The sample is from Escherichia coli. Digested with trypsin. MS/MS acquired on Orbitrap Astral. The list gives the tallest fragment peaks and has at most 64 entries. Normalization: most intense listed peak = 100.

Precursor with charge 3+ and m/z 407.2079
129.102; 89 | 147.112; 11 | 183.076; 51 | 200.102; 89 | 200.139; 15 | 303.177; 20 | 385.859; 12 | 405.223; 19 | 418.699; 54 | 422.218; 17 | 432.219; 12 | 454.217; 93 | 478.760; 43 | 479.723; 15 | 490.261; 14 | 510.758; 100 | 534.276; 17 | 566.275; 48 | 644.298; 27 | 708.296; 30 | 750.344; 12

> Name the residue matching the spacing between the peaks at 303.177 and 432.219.
Delta = 129.042; match: glutamate (E) (residue mass 129.043).

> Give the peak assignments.
| m/z | ion |
|---|---|
| 303.177 | y2 |
| 432.219 | y3 |
| 708.296 | y5 |
| 418.699 | y6^2+ |
| 454.217 | y7^2+ |
| 510.758 | y8^2+ |
| 200.102 | b2 |
| 644.298 | y5-64 |
| 422.218 | y7-64^2+ |
| 478.760 | y8-64^2+ |
| 566.275 | y9-17^2+ |
| 183.076 | b2-17 |
| 200.139 | AK internal |

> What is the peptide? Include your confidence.
1) AQIAKM[+15.9949]EEQR 99%

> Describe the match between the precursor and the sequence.
We calculate m/z 407.2082, so the error is -0.7 ppm.

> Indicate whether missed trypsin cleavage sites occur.
Uncut after K5; total 1.